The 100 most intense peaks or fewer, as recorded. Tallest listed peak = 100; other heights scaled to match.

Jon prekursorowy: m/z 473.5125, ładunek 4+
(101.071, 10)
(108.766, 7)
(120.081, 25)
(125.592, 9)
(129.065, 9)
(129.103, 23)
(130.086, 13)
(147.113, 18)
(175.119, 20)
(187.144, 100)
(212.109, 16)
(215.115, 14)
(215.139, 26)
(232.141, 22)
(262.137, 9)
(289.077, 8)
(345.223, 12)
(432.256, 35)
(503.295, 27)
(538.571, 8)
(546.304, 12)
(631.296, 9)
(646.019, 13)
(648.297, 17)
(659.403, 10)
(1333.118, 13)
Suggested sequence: TLETFKPVNSGTLASLGR
Confidence: good
Chemical formula: C83H139N23O27; Calculated monoisotopic mass: 1890.0211 Da; Explained intensity: 58%; Backbone bonds with an ion: 6 of 17; Taxon: Bacillus subtilis
Fragment annotation: 120.081 = imm F; 175.119 = y1+; 187.144 = a2+; 215.115 = y2-NH3+; 215.139 = b2+; 232.141 = y2+; 345.223 = y3+; 432.256 = y4+; 503.295 = y5+

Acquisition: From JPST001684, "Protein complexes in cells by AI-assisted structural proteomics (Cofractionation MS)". The sample derives from Bacillus subtilis subsp. subtilis str. 168. Sample details: strain: 168. Protease: trypsin. Recorded on Q Exactive.